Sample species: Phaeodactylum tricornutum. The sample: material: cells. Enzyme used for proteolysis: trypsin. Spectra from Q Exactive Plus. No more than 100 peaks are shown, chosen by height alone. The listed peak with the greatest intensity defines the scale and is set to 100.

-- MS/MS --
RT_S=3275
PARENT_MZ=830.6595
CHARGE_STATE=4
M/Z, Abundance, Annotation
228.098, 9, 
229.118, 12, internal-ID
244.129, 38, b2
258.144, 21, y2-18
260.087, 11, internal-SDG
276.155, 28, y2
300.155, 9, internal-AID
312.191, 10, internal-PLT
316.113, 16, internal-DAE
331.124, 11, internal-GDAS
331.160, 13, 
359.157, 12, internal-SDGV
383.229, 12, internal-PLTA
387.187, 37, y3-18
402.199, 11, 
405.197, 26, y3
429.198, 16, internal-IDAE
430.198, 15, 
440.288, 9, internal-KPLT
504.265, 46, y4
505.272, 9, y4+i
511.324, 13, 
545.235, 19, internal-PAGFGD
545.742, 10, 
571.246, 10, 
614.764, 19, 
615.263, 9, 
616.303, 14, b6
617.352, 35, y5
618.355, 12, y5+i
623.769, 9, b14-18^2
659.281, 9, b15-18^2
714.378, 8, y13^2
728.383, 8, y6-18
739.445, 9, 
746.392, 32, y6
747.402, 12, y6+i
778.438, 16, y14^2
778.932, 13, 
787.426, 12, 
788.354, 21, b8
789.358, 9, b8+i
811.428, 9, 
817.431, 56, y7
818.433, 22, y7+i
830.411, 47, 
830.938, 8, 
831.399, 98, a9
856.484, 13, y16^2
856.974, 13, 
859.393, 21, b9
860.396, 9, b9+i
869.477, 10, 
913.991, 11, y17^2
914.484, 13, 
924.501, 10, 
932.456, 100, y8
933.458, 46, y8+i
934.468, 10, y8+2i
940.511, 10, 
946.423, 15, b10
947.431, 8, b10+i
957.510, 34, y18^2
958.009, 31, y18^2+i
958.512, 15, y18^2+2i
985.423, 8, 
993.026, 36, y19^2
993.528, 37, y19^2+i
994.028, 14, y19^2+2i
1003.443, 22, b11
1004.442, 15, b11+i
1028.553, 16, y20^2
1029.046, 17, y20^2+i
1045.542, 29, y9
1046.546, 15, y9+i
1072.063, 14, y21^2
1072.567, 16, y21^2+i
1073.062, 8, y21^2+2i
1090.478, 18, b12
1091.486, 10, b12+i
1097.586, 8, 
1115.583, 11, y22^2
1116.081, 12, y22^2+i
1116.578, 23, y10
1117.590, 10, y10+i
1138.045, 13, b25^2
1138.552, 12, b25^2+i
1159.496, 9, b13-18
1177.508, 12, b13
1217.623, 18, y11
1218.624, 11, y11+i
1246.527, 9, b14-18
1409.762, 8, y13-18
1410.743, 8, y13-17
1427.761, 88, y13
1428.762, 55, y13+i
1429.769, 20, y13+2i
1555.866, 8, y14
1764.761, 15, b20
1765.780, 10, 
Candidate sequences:
1. DKPAGFGDASGSSSAASDGVKPLTAIDAEIVEEK | confident, 99%
PTMs: none; Calculated mass: 3318.6103 Da; Error: -0.4 ppm; Share of listed intensity explained: 85%; Source protein: Membrane insertase YidC/Oxa/ALB C-terminal domain-containing protein (PHATRDRAFT_43657, B7FT10); Position in protein: 369-402; Organism: Phaeodactylum tricornutum; Precursor neutral mass: 3318.609 Da; Order not shown by the fragments: D1-K2, P3-F6, G7-D8, G19-V20, P22-L23, E33-K34